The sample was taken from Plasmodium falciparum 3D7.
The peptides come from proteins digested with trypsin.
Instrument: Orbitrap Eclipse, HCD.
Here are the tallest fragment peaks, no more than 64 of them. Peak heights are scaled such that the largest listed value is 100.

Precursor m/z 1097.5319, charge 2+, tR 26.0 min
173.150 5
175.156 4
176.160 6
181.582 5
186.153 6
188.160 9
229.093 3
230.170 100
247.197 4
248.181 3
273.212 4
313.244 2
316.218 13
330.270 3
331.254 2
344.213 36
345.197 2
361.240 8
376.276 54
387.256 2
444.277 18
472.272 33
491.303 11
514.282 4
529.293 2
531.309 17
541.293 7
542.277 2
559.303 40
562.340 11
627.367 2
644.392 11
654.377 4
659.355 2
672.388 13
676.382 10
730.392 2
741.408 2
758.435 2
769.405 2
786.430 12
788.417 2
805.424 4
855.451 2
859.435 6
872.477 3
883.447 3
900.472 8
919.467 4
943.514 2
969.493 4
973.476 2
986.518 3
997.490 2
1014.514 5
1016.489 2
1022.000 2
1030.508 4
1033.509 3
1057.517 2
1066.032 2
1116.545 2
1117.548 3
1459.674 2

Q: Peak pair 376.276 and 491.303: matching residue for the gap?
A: The match is aspartate (D): gap 115.027, residue mass 115.027.

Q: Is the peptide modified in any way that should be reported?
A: Yes, it carries a TMT 6/10/11-plex tag on the N-terminus, oxidation on M8 and a TMT 6/10/11-plex tag on K15.

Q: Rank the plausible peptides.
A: {"(+229.16)-NQSINNNM(+15.99)NNENADK(+229.16)": "confident, 99%"}

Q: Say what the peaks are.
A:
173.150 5 ?
175.156 4 ?
176.160 6 ?
181.582 5 ?
186.153 6 ?
188.160 9 ?
229.093 3 internal NN
230.170 100 cleaved tag
247.197 4 ?
248.181 3 ?
273.212 4 ?
313.244 2 ?
316.218 13 a1
330.270 3 ?
331.254 2 ?
344.213 36 b1
345.197 2 ?
361.240 8 ?
376.276 54 y1
387.256 2 ?
444.277 18 a2
472.272 33 b2
491.303 11 y2
514.282 4 ?
529.293 2 ?
531.309 17 a3
541.293 7 b3-H2O
542.277 2 b3-NH3
559.303 40 b3
562.340 11 y3
627.367 2 ?
644.392 11 a4
654.377 4 b4-H2O
659.355 2 y4-NH3
672.388 13 b4
676.382 10 y4
730.392 2 ?
741.408 2 ?
758.435 2 a5
769.405 2 b5-NH3
786.430 12 b5
788.417 2 ?
805.424 4 y5
855.451 2 ?
859.435 6 ?
872.477 3 a6
883.447 3 b6-NH3
900.472 8 b6
919.467 4 y6
943.514 2 ?
969.493 4 ?
973.476 2 ?
986.518 3 a7
997.490 2 b7-NH3
1014.514 5 b7
1016.489 2 y7-NH3
1022.000 2 ?
1030.508 4 ?
1033.509 3 y7
1057.517 2 ?
1066.032 2 ?
1116.545 2 y8-CH4SO
1117.548 3 y8-CH4SO M+1
1459.674 2 ?

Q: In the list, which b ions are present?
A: b1, b2, b3, b4, b5, b6 and b7.

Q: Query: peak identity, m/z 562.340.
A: For m/z 562.340, the assignment is y3: the last 3 residues (ADK), charge 1+.